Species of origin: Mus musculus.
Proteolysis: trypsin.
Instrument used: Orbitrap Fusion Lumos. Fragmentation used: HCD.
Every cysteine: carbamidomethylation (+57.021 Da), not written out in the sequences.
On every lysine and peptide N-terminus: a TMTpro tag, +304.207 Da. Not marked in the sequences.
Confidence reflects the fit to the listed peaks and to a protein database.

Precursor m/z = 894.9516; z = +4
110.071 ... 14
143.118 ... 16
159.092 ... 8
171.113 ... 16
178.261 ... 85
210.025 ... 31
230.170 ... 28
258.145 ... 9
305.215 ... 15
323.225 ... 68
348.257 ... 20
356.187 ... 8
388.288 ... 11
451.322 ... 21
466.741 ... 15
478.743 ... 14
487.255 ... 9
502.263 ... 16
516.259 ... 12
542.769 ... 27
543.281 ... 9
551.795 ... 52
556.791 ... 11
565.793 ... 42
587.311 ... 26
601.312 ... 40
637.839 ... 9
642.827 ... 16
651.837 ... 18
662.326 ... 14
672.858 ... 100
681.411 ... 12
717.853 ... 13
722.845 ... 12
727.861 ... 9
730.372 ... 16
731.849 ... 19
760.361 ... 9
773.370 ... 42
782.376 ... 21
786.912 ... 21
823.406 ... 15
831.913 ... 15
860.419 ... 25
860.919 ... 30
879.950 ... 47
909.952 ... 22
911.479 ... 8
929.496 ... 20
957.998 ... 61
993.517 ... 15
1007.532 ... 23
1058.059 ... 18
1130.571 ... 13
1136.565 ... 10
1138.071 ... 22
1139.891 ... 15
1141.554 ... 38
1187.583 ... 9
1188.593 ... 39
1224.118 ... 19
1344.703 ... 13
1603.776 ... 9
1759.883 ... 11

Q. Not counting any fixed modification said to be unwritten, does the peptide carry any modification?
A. Modifications to report: none.

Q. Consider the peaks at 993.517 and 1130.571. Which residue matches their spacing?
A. Gap: 137.054 | Match: histidine (H) | Residue mass: 137.059

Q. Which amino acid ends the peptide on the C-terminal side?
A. The residue is lysine (K).

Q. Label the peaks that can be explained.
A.
110.071 → imm(H)
159.092 → imm(W)
258.145 → internal-TVG
305.215 → whole tag
451.322 → y(1)+
478.743 → y(5)-NH3++
487.255 → y(5)++
556.791 → b(8)-H2O++
565.793 → b(8)++
601.312 → b(9)++
642.827 → b(10)-H2O++
651.837 → b(10)++
672.858 → y(9)++
681.411 → y(3)+
722.845 → b(11)-H2O++
730.372 → y(10)++
731.849 → b(11)++
773.370 → b(12)-H2O++
782.376 → b(12)++
786.912 → y(11)++
823.406 → b(13)-NH3++
831.913 → b(13)++
860.419 → b(14)++
860.919 → b(14)++ M+1
879.950 → y(12)++
909.952 → b(15)++
929.496 → y(13)++
957.998 → y(14)++
993.517 → b(7)+
1007.532 → y(15)++
1058.059 → y(16)++
1130.571 → b(8)+
1138.071 → y(17)++
1188.593 → y(18)++
1224.118 → y(19)++
1344.703 → y(9)+

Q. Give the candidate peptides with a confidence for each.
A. VASEQSSHATCTVGVWIDAGSRYETEK [99%]

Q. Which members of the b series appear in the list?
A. b7, b8, b9, b10, b11, b12, b13, b14 and b15.

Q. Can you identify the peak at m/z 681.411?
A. The signal at m/z 681.411 corresponds to y(3)+, namely the last 3 residues (TEK), charge 1+.

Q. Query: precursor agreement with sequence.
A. Expected m/z 894.9526; deviation -1.1 ppm.

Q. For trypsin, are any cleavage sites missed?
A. Missed cleavages: 1; C-terminal to R22.